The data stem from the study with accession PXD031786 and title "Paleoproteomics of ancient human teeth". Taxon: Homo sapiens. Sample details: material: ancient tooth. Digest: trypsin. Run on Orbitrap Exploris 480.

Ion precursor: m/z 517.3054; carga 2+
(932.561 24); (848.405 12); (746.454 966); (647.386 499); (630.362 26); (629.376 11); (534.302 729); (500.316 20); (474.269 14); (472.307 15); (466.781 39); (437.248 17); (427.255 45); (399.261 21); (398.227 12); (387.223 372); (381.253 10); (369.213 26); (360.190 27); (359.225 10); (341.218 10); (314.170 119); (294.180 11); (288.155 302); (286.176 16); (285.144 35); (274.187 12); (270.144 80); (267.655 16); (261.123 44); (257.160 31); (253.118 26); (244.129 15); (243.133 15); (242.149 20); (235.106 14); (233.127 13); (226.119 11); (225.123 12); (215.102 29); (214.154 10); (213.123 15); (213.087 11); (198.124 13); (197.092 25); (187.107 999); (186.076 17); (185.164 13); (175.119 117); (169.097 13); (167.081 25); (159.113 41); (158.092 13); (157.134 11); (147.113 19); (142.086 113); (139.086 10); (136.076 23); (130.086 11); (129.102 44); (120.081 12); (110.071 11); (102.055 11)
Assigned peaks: 136.076 is immonium Y, 158.092 is y1-NH3+, 175.119 is y1+, 233.127 is internal PY-CO, 257.160 is y2-NH3+, 261.123 is internal PY, 267.655 is y4++, 270.144 is b2-H2O+, 274.187 is y2+, 286.176 is internal K[Carboxymethyl]V, 288.155 is b2+, 359.225 is a3+, 360.190 is internal PYV, 369.213 is b3-H2O+, 387.223 is b3+, 399.261 is internal K[Carboxymethyl]VI, 437.248 is y3+, 466.781 is y7++, 534.302 is y4+, 630.362 is y5-NH3+, 647.386 is y5+, 746.454 is y6+, 932.561 is y7+
Potential peptides: {"TK[Carboxymethyl]VIPYVR": "75%"}
Precursor neutral mass: 1032.596 Da